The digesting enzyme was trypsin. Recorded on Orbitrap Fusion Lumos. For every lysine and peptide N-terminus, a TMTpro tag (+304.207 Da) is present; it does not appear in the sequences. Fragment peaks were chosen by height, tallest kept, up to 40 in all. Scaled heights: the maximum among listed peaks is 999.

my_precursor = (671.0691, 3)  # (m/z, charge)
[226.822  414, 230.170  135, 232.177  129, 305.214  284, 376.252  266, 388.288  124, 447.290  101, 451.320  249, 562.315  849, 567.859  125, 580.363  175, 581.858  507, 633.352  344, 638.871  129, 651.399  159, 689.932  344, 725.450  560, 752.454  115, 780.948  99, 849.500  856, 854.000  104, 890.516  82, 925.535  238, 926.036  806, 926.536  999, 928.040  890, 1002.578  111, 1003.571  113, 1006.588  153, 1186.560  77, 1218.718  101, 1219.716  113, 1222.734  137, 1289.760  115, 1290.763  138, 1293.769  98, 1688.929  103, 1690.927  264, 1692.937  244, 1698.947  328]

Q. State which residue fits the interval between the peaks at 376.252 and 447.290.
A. The distance between the peaks is 71.038, which fits the residue mass of alanine (A), 71.037.

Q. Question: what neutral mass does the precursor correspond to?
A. The neutral mass is 2010.185 Da, from (m/z − 1.00728) × 3.

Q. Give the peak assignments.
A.
305.214,cleaved tag
376.252,b1
447.290,b2
451.320,y1
562.315,b3
580.363,y2
581.858,b6++
633.352,b4
651.399,y3
689.932,y7++
725.450,y8++
752.454,y4
780.948,b10++
849.500,y5

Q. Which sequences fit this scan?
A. AADAPKPTAEK, 99%

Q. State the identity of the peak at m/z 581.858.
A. Peak m/z 581.858 -> b6++: the first 6 residues (AADAPK), charge 2+.

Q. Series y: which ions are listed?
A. y1, y2, y3, y4, y5, y7 and y8.

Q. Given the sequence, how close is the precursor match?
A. The calculated value is m/z 671.0717, and the resulting error is -3.8 ppm.